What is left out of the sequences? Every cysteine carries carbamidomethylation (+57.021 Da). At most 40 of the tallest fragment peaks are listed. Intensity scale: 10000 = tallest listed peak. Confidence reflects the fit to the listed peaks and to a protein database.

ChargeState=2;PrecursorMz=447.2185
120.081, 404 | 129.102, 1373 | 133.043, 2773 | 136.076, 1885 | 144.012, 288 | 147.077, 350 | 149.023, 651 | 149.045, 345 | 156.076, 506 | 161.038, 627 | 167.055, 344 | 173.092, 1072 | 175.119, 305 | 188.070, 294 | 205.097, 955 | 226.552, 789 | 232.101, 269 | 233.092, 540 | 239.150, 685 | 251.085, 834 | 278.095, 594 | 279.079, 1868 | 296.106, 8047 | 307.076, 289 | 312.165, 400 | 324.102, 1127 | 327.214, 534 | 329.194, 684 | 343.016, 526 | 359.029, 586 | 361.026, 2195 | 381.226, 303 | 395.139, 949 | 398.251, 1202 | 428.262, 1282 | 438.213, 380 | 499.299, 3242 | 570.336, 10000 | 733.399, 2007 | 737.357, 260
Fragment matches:
  173.092 y2 +PG
  329.194 y3 +R
  428.262 y4 +V
  499.299 y5 +A
  570.336 y6 +A
  733.399 y7 +Y
  324.102 b2 +CY
  395.139 b3 +A
  312.165 y3-NH3
  133.043 a1
  296.106 a2
  438.213 p-H2O 2+
  327.214 AVR internal
  398.251 AAVR internal
  136.076 imm. Y
Best hit: CYAAVRPG (secure, 99%)
Modifications: only the fixed ones
Formula: C38H60N12O11S
Theoretical neutral mass: 892.4225 Da
Mass error: -0.1 ppm
Matched intensity: 69%
Bonds covered: 6 of 7
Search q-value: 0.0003
Species: Fervidobacterium changbaicum
Precursor neutral mass: 892.422 Da

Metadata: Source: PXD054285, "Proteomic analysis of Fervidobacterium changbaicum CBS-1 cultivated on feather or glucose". The sample derives from Fervidobacterium changbaicum. Conditions of this sample: strain: CBS-1; genome: CP026721. The enzyme used for digestion was trypsin. These spectra were measured on Orbitrap Exploris 480.